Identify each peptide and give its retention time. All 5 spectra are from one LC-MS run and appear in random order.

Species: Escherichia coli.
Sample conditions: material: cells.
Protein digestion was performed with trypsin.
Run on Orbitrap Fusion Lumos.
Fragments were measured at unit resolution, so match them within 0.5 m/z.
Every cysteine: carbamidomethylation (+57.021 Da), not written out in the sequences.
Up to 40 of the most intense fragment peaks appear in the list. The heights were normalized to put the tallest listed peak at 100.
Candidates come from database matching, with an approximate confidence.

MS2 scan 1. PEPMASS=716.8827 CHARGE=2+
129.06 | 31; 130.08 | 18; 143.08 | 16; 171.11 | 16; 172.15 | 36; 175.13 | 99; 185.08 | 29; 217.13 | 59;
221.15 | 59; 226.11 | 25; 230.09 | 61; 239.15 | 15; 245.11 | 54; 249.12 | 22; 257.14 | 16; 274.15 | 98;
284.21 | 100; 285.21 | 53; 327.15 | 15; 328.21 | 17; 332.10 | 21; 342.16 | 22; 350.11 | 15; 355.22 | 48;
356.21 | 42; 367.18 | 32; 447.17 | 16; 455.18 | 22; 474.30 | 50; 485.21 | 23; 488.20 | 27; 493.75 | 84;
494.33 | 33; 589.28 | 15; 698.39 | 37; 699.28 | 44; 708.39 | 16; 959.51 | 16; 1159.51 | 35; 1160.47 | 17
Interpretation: MISDIRKDAEVR
Conf.: 0.99
Ion assignments: 175.13 (y1), 217.13 (a2), 245.11 (b2), 257.14 (y2-NH3), 274.15 (y2), 332.10 (b3), 447.17 (b4), 474.30 (y4), 493.75 (y8++), 589.28 (y5), 698.39 (b6-H2O), 959.51 (b8), 1159.51 (b10), 1160.47 (b10 iso1)
Elution time: 45.5 minutes

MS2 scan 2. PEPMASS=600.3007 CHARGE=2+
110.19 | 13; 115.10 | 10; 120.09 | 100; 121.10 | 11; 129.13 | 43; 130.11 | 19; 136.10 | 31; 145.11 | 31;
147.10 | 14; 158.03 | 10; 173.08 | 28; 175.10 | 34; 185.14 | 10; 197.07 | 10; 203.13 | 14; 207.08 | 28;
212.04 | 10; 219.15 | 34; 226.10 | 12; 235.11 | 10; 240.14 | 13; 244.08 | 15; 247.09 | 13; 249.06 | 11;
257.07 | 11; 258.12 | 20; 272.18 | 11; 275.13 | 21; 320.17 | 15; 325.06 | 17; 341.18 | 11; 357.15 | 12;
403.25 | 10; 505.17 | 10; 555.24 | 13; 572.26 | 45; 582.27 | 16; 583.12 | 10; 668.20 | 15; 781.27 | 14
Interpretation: TAFVLYDDQK
Conf.: 0.99
Ion assignments: 120.09 (imm(F)), 129.13 (y1-H2O), 136.10 (imm(Y)), 145.11 (a2), 147.10 (y1), 173.08 (b2), 257.07 (y2-H2O), 258.12 (y2-NH3), 275.13 (y2), 320.17 (b3), 505.17 (y4), 668.20 (y5), 781.27 (y6)
Elution time: 79.9 minutes

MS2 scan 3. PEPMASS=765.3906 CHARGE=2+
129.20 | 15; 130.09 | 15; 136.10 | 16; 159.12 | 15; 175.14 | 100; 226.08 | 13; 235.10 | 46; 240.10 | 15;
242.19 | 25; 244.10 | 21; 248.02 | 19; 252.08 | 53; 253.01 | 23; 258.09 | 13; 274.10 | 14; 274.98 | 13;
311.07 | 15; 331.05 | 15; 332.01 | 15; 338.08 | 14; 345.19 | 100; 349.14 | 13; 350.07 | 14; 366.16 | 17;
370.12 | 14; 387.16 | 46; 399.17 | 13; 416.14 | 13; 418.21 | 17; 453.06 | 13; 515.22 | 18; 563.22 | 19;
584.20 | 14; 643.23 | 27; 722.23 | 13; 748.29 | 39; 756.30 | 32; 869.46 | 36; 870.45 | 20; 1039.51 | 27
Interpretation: TGDGCGLLLQKPDR
Conf.: 0.99
Ion assignments: 159.12 (b2), 175.14 (y1), 274.10 (b3), 331.05 (b4), 370.12 (y3-NH3), 387.16 (y3), 515.22 (y4), 643.23 (y5 or b7-H2O), 869.46 (y7), 870.45 (y7 iso1), 1039.51 (y9)
Elution time: 59.0 minutes

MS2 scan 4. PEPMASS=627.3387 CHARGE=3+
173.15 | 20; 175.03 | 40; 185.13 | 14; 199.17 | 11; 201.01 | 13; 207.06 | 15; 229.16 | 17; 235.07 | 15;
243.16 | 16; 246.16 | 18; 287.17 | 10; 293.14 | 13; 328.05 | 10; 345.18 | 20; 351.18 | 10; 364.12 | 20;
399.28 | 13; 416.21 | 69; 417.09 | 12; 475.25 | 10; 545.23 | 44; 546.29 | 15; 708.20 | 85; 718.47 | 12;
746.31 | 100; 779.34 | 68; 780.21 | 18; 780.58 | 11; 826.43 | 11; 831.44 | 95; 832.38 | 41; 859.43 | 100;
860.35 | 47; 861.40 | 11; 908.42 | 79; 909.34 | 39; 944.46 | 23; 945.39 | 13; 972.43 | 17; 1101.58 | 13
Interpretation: FRQSLGGLIEAYEAVAR
Conf.: 0.99
Ion assignments: 173.15 (y3++), 175.03 (y1), 229.16 (y2-NH3), 246.16 (y2), 287.17 (b2-NH3), 328.05 (y3-NH3), 345.18 (y3), 399.28 (y4-NH3), 416.21 (y4), 417.09 (y4 iso1), 545.23 (y5), 546.29 (y5 iso1), 708.20 (y6), 746.31 (b7), 779.34 (y7), 780.21 (y7 iso1), 859.43 (b8), 860.35 (b8 iso1), 908.42 (y8), 909.34 (y8 iso1), 972.43 (b9), 1101.58 (b10)
Elution time: 127.0 minutes

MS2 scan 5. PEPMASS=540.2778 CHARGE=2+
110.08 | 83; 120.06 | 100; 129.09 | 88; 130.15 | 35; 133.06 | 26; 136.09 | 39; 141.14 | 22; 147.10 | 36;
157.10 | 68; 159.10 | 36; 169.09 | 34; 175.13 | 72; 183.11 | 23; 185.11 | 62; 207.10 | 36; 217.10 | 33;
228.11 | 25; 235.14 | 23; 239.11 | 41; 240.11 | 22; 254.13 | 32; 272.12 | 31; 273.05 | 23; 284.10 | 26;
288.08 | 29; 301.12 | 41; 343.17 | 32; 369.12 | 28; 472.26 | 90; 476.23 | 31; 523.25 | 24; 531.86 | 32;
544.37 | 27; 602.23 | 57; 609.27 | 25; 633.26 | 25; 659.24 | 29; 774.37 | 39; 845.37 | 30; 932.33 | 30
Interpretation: FSADDIQRK
Conf.: 0.99
Ion assignments: 129.09 (y1-H2O), 147.10 (y1), 207.10 (a2), 217.10 (b2-H2O), 235.14 (b2), 288.08 (b3-H2O), 544.37 (y4), 659.24 (y5), 774.37 (y6), 845.37 (y7), 932.33 (y8)
Elution time: 33.6 minutes